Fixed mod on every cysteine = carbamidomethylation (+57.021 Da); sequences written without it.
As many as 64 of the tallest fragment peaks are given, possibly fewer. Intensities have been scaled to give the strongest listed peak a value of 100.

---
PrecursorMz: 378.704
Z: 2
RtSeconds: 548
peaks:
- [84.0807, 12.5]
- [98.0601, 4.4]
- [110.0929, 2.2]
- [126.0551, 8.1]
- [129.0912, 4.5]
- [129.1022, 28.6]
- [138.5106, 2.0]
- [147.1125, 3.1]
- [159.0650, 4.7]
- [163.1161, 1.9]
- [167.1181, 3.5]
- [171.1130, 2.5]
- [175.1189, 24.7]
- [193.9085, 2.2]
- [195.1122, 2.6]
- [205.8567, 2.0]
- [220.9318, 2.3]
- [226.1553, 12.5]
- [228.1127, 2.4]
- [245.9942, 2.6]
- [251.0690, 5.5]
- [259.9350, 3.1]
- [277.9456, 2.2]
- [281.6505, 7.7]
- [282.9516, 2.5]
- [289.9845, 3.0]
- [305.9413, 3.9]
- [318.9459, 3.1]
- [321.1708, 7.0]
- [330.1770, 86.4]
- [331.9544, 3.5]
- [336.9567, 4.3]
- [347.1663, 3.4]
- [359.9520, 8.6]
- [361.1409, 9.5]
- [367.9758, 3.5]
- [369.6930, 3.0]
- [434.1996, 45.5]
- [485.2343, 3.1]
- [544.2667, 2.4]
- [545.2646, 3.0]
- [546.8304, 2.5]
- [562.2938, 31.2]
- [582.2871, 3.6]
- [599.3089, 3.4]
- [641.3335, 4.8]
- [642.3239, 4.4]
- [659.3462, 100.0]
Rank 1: PPKSGDR
Est. probability: 0.98
Molecular formula: C31H53N11O11
Calculated mass: 755.3926 Da
Intensity explained: 72%
Bonds covered: 5 of 6
Protein match: Microtubule-associated protein tau (MAPT, P10636)
Residues: 505-511
Precursor neutral mass: 755.393 Da
Matched peaks:
84.0807	immonium K-NH3
167.1181	a2
175.1189	y1
195.1122	b2
226.1553	internal PK
281.6505	y5^2
321.1708	y6-H2O^2
330.1770	y6^2
347.1663	y3
434.1996	y4
485.2343	internal PKSGD
545.2646	y5-NH3
562.2938	y5
582.2871	b6
641.3335	y6-H2O
642.3239	y6-NH3
659.3462	y6

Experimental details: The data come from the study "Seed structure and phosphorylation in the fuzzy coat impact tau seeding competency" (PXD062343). Sample from Homo sapiens. Conditions of this sample: treatment: CK1 delta kinase. Digestion protease: trypsin. Mass spectrometer: Orbitrap Exploris 480. Fragmentation method: HCD.